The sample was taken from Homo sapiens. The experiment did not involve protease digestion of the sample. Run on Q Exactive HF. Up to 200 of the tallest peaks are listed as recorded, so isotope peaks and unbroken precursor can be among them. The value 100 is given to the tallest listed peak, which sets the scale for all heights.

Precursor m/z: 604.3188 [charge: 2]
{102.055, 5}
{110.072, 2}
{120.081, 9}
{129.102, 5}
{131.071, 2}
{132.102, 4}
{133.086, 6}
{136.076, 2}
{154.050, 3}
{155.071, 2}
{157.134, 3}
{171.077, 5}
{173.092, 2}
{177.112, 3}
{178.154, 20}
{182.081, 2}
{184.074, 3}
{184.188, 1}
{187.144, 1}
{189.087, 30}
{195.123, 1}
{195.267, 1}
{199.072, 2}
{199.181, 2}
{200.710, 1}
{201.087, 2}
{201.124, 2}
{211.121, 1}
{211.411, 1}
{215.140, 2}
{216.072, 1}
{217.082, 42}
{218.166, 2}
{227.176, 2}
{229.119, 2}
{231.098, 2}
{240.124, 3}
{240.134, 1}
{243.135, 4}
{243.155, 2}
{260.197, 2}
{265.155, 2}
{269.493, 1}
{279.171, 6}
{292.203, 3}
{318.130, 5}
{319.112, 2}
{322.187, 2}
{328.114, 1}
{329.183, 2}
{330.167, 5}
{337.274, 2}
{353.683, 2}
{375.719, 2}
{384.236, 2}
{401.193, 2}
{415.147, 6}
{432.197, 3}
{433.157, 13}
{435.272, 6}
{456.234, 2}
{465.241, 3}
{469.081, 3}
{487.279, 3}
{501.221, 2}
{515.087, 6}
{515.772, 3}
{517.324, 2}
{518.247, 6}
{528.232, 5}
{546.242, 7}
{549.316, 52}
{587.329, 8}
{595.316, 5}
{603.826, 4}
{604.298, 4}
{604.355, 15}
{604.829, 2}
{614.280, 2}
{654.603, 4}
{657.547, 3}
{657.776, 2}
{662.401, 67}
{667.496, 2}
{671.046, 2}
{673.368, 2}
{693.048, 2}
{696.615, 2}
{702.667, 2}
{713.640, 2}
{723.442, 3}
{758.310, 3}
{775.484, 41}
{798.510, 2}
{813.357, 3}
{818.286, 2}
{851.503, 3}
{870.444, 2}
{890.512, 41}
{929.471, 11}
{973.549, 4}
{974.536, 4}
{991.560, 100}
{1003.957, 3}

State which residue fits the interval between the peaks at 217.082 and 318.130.
The gap amounts to 101.048; the matching residue is threonine (T) at residue mass 101.048.

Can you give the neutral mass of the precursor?
It is 1206.623 Da, since (m/z − 1.00728) × 2 gives that value.

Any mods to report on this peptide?
No modification to report.

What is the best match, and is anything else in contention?
SETDLLNRFI
Posterior probability: 0.99

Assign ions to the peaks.
* 102.055 = imm. E
* 120.081 = imm. F
* 132.102 = y1
* 189.087 = a2
* 199.072 = b2-H2O
* 199.181 = int LL-CO
* 201.124 = int DL-CO
* 217.082 = b2
* 227.176 = int LL
* 229.119 = int DL
* 231.098 = int ET
* 279.171 = y2
* 318.130 = b3
* 330.167 = int TDL
* 384.236 = int LNR
* 415.147 = b4-H2O
* 433.157 = b4
* 435.272 = y3
* 456.234 = b8-H2O^2+
* 465.241 = b8^2+
* 487.279 = y8-H2O^2+
* 518.247 = a5
* 528.232 = b5-H2O
* 546.242 = b5
* 549.316 = y4
* 595.316 = precursor-H2O^2+
* 662.401 = y5
* 775.484 = y6
* 890.512 = y7
* 929.471 = b8
* 973.549 = y8-H2O
* 974.536 = y8-NH3
* 991.560 = y8